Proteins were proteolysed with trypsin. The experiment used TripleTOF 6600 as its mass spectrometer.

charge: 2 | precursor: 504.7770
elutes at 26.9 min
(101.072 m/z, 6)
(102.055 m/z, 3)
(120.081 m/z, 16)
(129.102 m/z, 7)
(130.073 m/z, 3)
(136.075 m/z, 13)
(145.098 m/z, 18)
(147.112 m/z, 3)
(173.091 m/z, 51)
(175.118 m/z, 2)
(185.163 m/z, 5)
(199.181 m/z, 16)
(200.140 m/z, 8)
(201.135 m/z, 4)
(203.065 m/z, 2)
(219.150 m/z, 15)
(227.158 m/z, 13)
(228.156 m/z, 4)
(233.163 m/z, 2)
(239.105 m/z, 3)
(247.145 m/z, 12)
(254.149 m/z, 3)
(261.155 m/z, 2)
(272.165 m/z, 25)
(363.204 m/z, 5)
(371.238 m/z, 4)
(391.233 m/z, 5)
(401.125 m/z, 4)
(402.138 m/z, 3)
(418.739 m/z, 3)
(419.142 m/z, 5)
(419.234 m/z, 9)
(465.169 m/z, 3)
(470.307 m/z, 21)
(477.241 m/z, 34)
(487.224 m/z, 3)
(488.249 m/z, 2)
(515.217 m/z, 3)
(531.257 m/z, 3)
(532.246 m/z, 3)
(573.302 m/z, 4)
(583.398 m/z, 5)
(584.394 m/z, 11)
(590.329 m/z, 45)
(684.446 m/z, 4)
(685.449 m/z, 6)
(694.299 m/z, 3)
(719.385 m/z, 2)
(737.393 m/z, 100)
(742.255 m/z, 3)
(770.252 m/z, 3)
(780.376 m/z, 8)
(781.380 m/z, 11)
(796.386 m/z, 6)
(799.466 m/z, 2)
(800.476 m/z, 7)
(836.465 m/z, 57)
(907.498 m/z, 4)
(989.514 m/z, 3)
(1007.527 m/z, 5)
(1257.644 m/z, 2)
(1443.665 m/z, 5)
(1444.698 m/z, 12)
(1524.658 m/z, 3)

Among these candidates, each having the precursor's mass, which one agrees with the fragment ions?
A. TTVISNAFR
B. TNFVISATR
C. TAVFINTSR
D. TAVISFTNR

Option C. Totals of matched b and y ions: 2 for A, 2 for B, 11 for C and 7 for D.

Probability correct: 99%
Peak labels: 120.081 -> imm F; 145.098 -> a2; 173.091 -> b2; 175.118 -> y1; 219.150 -> VF-CO internal; 247.145 -> VF internal; 254.149 -> b3-H2O; 272.165 -> b3; 363.204 -> y3; 391.233 -> a4; 418.739 -> y7(2+); 419.234 -> b4; 477.241 -> y4; 573.302 -> y5-NH3; 590.329 -> y5; 719.385 -> y6-H2O; 737.393 -> y6; 836.465 -> y7; 907.498 -> y8